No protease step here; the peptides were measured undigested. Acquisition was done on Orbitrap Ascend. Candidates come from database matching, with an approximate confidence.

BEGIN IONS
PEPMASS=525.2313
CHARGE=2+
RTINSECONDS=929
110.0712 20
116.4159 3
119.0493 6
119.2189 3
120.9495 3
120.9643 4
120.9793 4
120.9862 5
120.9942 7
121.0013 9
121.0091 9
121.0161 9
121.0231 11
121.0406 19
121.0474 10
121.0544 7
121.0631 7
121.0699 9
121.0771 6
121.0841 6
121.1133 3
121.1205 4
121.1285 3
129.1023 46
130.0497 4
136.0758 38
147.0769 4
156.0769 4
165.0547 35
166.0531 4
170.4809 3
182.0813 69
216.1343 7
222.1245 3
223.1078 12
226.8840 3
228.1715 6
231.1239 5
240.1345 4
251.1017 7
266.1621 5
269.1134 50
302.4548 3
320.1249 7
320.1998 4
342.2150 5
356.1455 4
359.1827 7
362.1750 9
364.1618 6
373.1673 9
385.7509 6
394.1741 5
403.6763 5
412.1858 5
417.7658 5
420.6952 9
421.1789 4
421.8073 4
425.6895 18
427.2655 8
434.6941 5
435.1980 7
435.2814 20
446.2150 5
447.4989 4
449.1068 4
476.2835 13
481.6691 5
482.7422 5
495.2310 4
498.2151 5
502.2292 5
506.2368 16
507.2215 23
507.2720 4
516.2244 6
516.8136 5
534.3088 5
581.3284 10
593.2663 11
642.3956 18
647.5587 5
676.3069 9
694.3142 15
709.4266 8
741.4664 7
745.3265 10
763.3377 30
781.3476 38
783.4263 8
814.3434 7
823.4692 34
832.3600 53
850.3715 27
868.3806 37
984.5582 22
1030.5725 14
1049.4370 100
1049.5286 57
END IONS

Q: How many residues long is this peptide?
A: Residue count: 9.

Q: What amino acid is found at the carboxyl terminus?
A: Tyrosine (Y).

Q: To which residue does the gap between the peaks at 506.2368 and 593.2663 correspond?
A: Peak-to-peak difference 87.0295; matches serine (S), residue mass 87.0320.

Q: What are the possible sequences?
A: (-17.03)-QKHESTSSY
How sure: 99%
Could also be: n/a

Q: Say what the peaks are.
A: 182.0813 y1; 269.1134 y2; 136.0758 Imm-Y; 781.3476 b7; 868.3806 b8; 763.3377 b7-H2O; 850.3715 b8-H2O; 110.0712 Imm-H; 425.6895 b8-H2O^2; 506.2368 b4; 694.3142 b6; 223.1078 b2-NH3; 593.2663 b5; 676.3069 b6-H2O; 359.1827 b3-H2O; 251.1017 y2-H2O; 516.2244 precursor-H2O^2; 434.6941 b8^2; 240.1345 b2; 356.1455 y3; 222.1245 b2-H2O
Looks chimeric with: VKNKIASKY [z=2] - 228.1715 b2; 342.2150 b3; 581.3284 y5; 709.4266 y6; 741.4664 b7; 823.4692 y7